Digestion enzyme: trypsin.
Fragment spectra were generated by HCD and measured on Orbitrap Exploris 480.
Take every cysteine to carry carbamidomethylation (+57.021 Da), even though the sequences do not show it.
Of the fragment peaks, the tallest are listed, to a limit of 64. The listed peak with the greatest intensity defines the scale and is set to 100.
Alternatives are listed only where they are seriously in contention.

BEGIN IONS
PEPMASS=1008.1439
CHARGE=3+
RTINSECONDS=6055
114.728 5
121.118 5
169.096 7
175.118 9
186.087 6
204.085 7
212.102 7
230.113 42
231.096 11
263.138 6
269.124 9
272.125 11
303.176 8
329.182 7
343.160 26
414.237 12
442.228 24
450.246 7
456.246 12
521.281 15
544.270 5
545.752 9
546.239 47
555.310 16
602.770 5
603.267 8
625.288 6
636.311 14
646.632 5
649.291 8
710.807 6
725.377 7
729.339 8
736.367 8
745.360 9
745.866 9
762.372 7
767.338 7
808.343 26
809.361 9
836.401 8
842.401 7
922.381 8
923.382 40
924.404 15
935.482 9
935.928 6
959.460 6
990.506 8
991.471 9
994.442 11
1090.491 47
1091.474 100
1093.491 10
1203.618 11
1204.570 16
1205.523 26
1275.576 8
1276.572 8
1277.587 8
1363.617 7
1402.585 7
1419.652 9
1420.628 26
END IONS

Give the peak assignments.
y1 175.12; y2 303.18; y3 450.25; y4 521.28; y5 636.31; y7 808.34; y8 923.38; y9 994.44; y10 1091.47; y10^2 546.24; y11 1205.52; y11^2 603.27; y12 1276.57; y14 1420.63; y14^2 710.81; y15^2 767.34; b4 343.16; b5 442.23; b6 555.31; b10 959.46; b11 1090.49; y14-18 1402.59; y16-17^2 809.36; b8-18 725.38; a5 414.24; int(PA) 169.10; int(GQ) 186.09; int(NP) 212.10; int(QT) 230.11; int(DGV) 272.13; int(LGSA) 329.18

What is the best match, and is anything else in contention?
VADGVISTSEMIGQTLGSANPAN[Deamidated]GDDAFQR (99%)

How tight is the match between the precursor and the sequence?
The computed m/z is 1008.1401; the error is therefore +3.7 ppm.

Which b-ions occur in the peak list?
b4, b5, b6, b10 and b11.